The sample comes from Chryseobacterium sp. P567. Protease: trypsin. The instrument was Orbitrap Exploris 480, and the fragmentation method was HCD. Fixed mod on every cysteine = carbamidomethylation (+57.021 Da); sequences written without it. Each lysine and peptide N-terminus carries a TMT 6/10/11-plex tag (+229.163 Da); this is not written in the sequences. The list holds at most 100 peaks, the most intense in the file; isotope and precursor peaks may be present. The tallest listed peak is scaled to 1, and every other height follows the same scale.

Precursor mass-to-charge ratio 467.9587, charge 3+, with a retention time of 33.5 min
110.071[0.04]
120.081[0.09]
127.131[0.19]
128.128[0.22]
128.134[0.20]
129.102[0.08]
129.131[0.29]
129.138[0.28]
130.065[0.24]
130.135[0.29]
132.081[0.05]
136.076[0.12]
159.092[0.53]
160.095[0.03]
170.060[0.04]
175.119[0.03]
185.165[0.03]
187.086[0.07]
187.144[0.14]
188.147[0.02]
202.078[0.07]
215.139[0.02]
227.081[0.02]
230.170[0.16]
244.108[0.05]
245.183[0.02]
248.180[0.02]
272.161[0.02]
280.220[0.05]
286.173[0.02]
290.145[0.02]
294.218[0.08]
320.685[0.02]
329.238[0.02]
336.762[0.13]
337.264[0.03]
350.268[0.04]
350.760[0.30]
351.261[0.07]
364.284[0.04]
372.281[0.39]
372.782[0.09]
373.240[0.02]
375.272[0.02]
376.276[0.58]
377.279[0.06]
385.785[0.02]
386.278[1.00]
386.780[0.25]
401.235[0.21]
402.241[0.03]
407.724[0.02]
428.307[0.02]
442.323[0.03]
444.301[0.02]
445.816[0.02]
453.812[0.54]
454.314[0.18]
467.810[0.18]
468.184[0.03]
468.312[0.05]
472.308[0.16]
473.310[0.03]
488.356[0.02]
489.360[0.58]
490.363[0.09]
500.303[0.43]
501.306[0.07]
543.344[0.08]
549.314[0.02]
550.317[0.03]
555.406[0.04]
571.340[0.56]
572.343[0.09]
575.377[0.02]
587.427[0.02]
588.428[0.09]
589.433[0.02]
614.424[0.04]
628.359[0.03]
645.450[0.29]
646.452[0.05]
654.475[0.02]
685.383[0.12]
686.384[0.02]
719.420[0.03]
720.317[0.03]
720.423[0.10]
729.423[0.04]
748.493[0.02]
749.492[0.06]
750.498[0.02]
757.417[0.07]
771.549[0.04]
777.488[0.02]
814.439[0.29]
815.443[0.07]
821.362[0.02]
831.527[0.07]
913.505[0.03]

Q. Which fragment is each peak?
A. 376.28: y1 +K, 489.36: y2 +I, 245.18: y2++, 588.43: y3 +V, 645.45: y4 +G, 831.53: y5 +W, 401.24: b2 +GN, 500.30: b3 +V, 571.34: b4 +A, 757.42: b5 +W, 814.44: b6 +G, 913.51: b7 +V, 373.24: a2, 472.31: a3, 543.34: a4, 729.42: a5, 244.11: internal WG, 159.09: Imm-W, 230.17: intact tag, 127.13: reporter, 128.13: reporter, 128.13: reporter, 129.13: reporter, 129.14: reporter, 130.14: reporter, 160.10: Imm-W 13C, 377.28: y1 13C, 402.24: b2 13C, 473.31: a3 13C, 490.36: y2 13C, 501.31: b3 13C, 572.34: b4 13C, 589.43: y3 13C, 646.45: y4 13C, 815.44: b6 13C

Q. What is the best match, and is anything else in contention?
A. GNVAWGVIK
Confidence: confident
Alternatives: none